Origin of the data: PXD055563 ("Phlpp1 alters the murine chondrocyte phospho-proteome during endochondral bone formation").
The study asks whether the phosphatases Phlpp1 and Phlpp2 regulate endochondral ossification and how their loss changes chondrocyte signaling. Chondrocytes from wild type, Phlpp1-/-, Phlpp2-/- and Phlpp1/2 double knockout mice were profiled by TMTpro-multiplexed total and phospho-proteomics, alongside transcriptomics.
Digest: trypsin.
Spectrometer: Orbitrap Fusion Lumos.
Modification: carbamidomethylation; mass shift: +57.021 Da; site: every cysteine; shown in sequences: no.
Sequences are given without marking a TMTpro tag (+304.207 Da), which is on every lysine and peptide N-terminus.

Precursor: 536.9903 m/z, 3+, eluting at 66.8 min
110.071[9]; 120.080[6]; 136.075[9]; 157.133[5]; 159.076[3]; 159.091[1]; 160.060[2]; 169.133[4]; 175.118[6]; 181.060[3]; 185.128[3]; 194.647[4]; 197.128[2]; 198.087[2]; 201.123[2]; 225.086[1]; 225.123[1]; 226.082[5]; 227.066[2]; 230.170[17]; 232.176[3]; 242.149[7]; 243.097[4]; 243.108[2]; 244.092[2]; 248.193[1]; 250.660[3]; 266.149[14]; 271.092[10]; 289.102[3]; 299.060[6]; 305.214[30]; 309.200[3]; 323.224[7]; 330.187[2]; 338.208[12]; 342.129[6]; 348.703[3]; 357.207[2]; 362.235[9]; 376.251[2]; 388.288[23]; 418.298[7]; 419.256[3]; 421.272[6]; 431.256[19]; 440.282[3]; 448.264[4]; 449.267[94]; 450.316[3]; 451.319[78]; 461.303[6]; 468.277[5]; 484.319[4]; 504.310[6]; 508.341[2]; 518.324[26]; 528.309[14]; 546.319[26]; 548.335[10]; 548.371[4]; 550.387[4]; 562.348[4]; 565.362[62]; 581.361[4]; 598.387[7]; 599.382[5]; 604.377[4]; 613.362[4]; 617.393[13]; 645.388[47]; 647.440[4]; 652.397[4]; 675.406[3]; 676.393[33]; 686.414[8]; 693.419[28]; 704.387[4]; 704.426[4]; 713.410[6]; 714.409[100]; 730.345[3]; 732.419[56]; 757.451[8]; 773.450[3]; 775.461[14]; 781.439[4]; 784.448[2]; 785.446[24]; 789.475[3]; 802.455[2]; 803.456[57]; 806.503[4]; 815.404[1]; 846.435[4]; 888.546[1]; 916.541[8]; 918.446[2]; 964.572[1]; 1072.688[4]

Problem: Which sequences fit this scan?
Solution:
  GSPVSALQNK - firm, 99%

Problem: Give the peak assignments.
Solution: 451.319 y_1+, 565.362 y_2+, 693.419 y_3+, 806.503 y_4+, 964.572 y_6+, 362.235 b_1+, 449.267 b_2+, 546.319 b_3+, 645.388 b_4+, 732.419 b_5+, 803.456 b_6+, 916.541 b_7+, 548.335 y_2-NH3+, 675.406 y_3-H2O+, 676.393 y_3-NH3+, 789.475 y_4-NH3+, 431.256 b_2-H2O+, 528.309 b_3-H2O+, 714.409 b_5-H2O+, 785.446 b_6-H2O+, 421.272 a_2+, 518.324 a_3+, 617.393 a_4+, 704.426 a_5+, 775.461 a_6+, 888.546 a_7+, 157.133 internal-AL-CO, 159.076 internal-SA, 169.133 internal-PV-CO, 185.128 internal-AL, 197.128 internal-PV, 242.149 internal-LQ, 243.108 internal-QN, 468.277 internal-PVSAL, 305.214 cleaved tag

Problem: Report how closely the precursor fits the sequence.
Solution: Taking 536.9903 as the calculated m/z, the error equals -0.1 ppm.